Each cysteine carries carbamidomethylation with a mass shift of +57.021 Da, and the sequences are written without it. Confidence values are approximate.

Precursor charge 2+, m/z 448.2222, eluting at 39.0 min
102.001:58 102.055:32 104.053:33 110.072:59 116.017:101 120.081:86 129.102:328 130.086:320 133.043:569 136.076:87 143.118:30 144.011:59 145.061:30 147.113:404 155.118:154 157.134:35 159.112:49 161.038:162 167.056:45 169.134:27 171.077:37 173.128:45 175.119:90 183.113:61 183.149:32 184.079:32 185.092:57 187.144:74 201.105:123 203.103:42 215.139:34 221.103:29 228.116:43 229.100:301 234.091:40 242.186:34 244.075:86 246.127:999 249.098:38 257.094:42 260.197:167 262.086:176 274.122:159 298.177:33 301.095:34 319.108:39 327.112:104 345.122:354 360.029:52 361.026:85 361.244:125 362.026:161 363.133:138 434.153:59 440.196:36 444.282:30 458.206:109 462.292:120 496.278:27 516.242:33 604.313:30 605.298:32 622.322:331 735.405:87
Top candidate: CLCTTLK [0.98]
Elemental formula: C36H66N10O12S2
Measured neutral mass: 894.430 Da
Assignments: 147.113 y1 +K, 260.197 y2 +L, 361.244 y3 +T, 462.292 y4 +T, 622.322 y5 +C, 735.405 y6 +L, 274.122 b2 +CL, 434.153 b3 +C, 129.102 y1-H2O, 130.086 y1-NH3, 242.186 y2-H2O, 444.282 y4-H2O, 604.313 y5-H2O, 605.298 y5-NH3, 133.043 a1, 246.127 a2, 185.092 internal-TT-H2O, 187.144 internal-TL-CO, 203.103 internal-TT, 215.139 internal-TL, 234.091 internal-CT-CO, 244.075 internal-CT-H2O, 262.086 internal-CT, 345.122 internal-CTT-H2O, 363.133 internal-CTT

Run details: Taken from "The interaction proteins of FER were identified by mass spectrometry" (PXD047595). The sample was taken from Arabidopsis thaliana. Peptides were generated by digestion with trypsin. Instrument = Q Exactive Plus; fragmentation = HCD.